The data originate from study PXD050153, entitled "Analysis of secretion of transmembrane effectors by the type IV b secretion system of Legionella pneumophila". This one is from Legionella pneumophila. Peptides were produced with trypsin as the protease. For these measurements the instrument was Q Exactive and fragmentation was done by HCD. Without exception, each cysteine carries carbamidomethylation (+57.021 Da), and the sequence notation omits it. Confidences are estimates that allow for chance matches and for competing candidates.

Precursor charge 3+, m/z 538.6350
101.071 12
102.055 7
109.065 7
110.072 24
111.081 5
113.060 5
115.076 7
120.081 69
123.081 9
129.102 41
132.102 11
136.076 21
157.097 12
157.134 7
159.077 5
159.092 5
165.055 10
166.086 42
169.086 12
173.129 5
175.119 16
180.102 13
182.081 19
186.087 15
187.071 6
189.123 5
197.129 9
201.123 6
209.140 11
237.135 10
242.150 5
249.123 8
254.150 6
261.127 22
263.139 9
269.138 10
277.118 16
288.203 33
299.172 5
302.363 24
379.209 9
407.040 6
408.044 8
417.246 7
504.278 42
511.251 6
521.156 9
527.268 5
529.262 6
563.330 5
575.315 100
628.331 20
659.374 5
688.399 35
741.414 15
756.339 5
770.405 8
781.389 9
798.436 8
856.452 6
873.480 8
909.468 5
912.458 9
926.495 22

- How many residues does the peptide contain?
  The peptide has 15 residues.

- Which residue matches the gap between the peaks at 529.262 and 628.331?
  It works out to 99.069, which fits valine (V) (residue mass 99.068).

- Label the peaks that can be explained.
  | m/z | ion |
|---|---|
| 575.32 | y5 |
| 504.28 | y4 |
| 129.10 | a2 |
| 688.40 | y6 |
| 288.20 | y2 |
| 926.50 | b9 |
| 628.33 | b6 |
| 175.12 | y1 |
| 186.09 | GQ internal |
| 741.41 | b7 |
| 101.07 | immonium Q |
| 157.10 | b2 |
| 798.44 | b8 |
| 873.48 | y8 |
| 102.06 | immonium E |
| 417.25 | y3 |
| 856.45 | y8-NH3 |
| 529.26 | b5 |
| 511.25 | b5-H2O |
| 909.47 | b9-NH3 |
| 242.15 | QI internal |
| 159.08 | AS internal |
| 299.17 | LGQ internal |

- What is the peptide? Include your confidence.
  GVDKQ[+0.9840]VLGQIASEIR
P(correct): 98%

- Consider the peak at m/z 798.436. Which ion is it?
  The m/z 798.436 peak is b8, meaning the first 8 residues (GVDKQVLG), charge 1+.